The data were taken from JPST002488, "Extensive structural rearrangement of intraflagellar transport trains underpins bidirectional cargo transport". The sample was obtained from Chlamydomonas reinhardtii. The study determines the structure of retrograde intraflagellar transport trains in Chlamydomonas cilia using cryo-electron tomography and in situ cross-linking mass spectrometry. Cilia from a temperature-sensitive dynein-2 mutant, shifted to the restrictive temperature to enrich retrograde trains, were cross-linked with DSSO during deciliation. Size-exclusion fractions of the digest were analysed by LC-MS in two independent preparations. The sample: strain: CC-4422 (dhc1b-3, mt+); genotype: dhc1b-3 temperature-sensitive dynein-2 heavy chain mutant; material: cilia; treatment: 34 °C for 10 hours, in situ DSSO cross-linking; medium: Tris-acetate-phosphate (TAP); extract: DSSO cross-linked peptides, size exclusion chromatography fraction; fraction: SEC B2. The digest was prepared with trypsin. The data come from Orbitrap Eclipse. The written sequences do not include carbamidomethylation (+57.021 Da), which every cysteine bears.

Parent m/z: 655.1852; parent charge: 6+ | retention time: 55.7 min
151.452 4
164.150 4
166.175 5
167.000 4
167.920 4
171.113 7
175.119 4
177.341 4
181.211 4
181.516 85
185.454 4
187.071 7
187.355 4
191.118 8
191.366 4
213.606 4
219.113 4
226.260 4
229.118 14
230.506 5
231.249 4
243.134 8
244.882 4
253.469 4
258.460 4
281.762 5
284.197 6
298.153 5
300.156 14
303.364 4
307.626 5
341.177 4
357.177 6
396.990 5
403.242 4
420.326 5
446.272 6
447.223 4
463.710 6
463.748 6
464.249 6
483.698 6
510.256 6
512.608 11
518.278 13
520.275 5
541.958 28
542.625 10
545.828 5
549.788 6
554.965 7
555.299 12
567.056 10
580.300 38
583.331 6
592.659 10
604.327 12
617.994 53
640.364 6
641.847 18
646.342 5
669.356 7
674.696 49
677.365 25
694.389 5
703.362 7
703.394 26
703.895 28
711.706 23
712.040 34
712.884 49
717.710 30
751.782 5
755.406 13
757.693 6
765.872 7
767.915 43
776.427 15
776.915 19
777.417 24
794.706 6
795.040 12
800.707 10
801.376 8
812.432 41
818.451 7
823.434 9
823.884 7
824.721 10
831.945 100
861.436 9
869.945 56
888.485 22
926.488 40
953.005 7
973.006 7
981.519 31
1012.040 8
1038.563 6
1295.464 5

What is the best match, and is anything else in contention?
{"ATTNIKELHAQVVEQIEGLLDAQAAALRTEEHSALR": 0.99}

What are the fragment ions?
175.119 y1; 446.272 y4; 583.331 y5; 549.788 y9^2; 641.847 y11^2; 677.365 y12^2; 712.884 y13^2; 776.915 y14^2; 518.278 y14^3; 812.432 y15^2; 541.958 y15^3; 869.945 y16^2; 580.300 y16^3; 926.488 y17^2; 617.994 y17^3; 674.696 y19^3; 717.710 y20^3; 755.406 y21^3; 604.327 b11^2; 703.394 b13^2; 767.915 b14^2; 831.945 b15^2; 554.965 b15^3; 888.485 b16^2; 592.659 b16^3; 953.005 b17^2; 981.519 b18^2; 861.436 y16-NH3^2; 694.389 b13-H2O^2; 823.434 b15-NH3^2; 973.006 b18-NH3^2; 171.113 int(GL); 187.071 int(EG); 229.118 int(VE); 243.134 int(EL); 284.197 int(GLL); 300.156 int(IEG); 357.177 int(VEQ); 555.299 b15^3+i; 703.895 b13^2+i; 777.417 y14^2+i

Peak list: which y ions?
y1, y4, y5, y9, y11, y12, y13, y14, y15, y16, y17, y19, y20 and y21.

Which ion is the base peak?
Peak at m/z 831.945, assigned b15^2: the first 15 residues (ATTNIKELHAQVVEQ), charge 2+.